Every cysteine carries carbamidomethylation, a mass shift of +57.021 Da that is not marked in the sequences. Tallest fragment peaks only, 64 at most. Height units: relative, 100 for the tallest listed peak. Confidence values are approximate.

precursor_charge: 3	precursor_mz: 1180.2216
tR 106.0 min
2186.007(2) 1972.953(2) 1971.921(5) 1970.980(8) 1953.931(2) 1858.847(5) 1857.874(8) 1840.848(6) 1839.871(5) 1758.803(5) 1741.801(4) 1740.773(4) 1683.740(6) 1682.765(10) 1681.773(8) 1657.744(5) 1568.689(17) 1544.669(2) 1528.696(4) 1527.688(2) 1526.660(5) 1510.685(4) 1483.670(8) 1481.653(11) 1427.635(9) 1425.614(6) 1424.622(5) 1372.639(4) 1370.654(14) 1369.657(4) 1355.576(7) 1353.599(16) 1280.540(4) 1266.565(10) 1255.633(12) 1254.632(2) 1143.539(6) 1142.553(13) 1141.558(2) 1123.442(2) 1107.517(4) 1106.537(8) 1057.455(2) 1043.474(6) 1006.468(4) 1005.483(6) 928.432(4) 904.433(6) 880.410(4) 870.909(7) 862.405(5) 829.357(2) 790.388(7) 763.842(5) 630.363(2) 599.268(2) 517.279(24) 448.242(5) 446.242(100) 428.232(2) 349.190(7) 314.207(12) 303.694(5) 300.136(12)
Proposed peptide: TIVFNTN[Deamidated]HDVLDGTETVISGASCTTNCLAPMAK (0.50); alternatively TIVFN[Deamidated]TNHDVLDGTETVISGASCTTNCLAPMAK (0.45)
Too few site-determining ions to place the modification firmly.
Protein's organism: Streptococcus mutans; Precursor neutral mass: 3537.643 Da
Annotated peaks (first sequence):
m/z 349.190: y3
m/z 446.242: y4
m/z 517.279: y5
m/z 630.363: y6
m/z 790.388: y7
m/z 904.433: y8
m/z 1005.483: y9
m/z 1106.537: y10
m/z 1266.565: y11
m/z 1353.599: y12
m/z 1424.622: y13
m/z 1481.653: y14
m/z 1568.689: y15
m/z 1681.773: y16
m/z 314.207: b3
m/z 1043.474: b9
m/z 1142.553: b10
m/z 1255.633: b11
m/z 1370.654: b12
m/z 1657.744: b15
m/z 1758.803: b16
m/z 1857.874: b17
m/z 1970.980: b18
m/z 428.232: y4-H2O
m/z 1740.773: b16-H2O
m/z 1741.801: b16-NH3
m/z 870.909: b16-H2O²⁺
m/z 1839.871: b17-H2O
m/z 1840.848: b17-NH3
m/z 1953.931: b18-NH3
m/z 300.136: APM internal
m/z 1425.614: y13 isotope
m/z 1682.765: y16 isotope

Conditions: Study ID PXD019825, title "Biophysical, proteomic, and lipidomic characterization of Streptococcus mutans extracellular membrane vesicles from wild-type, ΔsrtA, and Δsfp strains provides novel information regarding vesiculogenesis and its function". The sample was obtained from Streptococcus mutans serotype C. Recorded for this sample: material: cytoplasmic membrane; medium: Terleckyj defined medium; genotype: sfp deletion. Peptides were produced with trypsin as the protease. Acquired on Q Exactive HF.